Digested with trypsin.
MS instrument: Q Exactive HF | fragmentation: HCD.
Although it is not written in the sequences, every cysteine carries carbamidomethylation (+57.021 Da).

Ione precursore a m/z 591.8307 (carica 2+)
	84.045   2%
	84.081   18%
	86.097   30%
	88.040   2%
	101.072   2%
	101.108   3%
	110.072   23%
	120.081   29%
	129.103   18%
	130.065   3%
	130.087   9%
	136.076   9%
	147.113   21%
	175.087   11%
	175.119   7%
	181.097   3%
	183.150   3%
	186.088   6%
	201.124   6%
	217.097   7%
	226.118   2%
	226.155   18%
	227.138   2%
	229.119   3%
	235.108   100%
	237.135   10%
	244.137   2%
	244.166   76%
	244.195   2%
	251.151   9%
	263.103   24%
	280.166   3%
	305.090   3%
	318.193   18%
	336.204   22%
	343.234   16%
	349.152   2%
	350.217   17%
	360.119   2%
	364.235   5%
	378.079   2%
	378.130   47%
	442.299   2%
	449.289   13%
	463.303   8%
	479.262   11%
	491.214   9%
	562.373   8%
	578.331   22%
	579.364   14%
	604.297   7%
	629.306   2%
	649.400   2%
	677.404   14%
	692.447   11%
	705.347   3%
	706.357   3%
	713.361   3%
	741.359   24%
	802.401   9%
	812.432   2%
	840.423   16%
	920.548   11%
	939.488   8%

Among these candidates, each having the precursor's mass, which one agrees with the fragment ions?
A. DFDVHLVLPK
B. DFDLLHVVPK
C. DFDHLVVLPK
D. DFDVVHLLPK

Candidate B. b and y ion matches: 6 for A, 14 for B, 6 for C and 6 for D.

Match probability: 0.99
Peak assignments: 147.11 -> y1 | 244.17 -> y2 | 343.23 -> y3 | 442.30 -> y4 | 579.36 -> y5 | 692.45 -> y6 | 920.55 -> y8 | 263.10 -> b2 | 378.13 -> b3 | 491.21 -> b4 | 604.30 -> b5 | 741.36 -> b6 | 840.42 -> b7 | 939.49 -> b8 | 129.10 -> y1-18 | 130.09 -> y1-17 | 226.16 -> y2-18 | 227.14 -> y2-17 | 360.12 -> b3-18 | 88.04 -> a1 | 235.11 -> a2 | 713.36 -> a6 | 812.43 -> a7 | 201.12 -> internal-DL-28 | 229.12 -> internal-DL | 237.14 -> internal-HV | 251.15 -> internal-LH | 336.20 -> internal-HVV | 350.22 -> internal-LHV | 364.24 -> internal-LLH | 449.29 -> internal-LHVV | 463.30 -> internal-LLHV | 479.26 -> internal-DLLH | 84.08 -> Imm-K-17 | 86.10 -> Imm-L/I | 101.11 -> Imm-K | 110.07 -> Imm-H | 120.08 -> Imm-F